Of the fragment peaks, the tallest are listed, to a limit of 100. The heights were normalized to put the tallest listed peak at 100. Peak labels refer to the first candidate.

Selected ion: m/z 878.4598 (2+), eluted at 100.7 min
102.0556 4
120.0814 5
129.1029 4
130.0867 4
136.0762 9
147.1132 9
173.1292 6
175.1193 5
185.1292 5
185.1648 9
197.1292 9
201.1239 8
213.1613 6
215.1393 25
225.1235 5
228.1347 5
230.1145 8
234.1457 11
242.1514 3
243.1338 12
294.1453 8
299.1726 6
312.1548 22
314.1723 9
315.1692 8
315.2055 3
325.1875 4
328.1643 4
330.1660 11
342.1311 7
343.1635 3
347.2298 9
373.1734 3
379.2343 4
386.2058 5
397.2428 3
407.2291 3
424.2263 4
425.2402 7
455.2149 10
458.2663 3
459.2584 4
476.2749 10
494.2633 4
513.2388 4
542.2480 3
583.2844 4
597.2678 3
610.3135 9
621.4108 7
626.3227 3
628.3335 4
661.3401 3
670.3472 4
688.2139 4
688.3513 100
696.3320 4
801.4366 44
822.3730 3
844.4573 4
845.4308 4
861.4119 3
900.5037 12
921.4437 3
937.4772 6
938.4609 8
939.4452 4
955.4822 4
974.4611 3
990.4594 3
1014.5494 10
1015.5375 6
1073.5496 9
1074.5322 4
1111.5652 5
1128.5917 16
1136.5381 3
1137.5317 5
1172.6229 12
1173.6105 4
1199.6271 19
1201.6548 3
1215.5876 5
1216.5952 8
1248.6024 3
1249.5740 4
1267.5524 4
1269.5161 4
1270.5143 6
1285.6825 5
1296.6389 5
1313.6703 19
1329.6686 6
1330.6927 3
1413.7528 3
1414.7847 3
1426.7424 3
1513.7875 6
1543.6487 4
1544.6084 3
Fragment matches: 147.11 = y(1), 234.15 = y(2), 347.23 = y(3), 476.27 = y(4), 688.35 = y(6), 801.44 = y(7), 900.50 = y(8), 1014.55 = y(9), 1128.59 = y(10), 1199.63 = y(11), 1313.67 = y(12), 1426.74 = y(13), 1513.79 = y(14), 243.13 = b(2), 330.17 = b(3), 628.33 = b(6), 955.48 = b(9), 129.10 = y(1)-H2O, 130.09 = y(1)-NH3, 458.27 = y(4)-H2O, 670.35 = y(6)-H2O, 1111.57 = y(10)-NH3, 1296.64 = y(12)-NH3, 225.12 = b(2)-H2O, 312.15 = b(3)-H2O, 425.24 = b(4)-H2O, 937.48 = b(9)-H2O, 938.46 = b(9)-NH3, 102.06 = a(1), 215.14 = a(2), 173.13 = int IS-CO, 185.16 = int VL-CO, 201.12 = int IS, 213.16 = int VL, 228.13 = int LN, 299.17 = int LNA, 315.17 = int SLN, 328.16 = int NNV, 342.13 = int PDE, 386.21 = int SLNA, 455.21 = int LPDE, 542.25 = int PDELS
Assignment: EISLNANNVLPDELSK, 99%
Calculated mass: 1754.9050 Da
Share of listed intensity explained: 64%
Bond coverage: 13 of 15
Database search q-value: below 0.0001
Residues the ladder does not order: E1-I2, P11-D12

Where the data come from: Digestion protease: trypsin. The fragments were produced by HCD.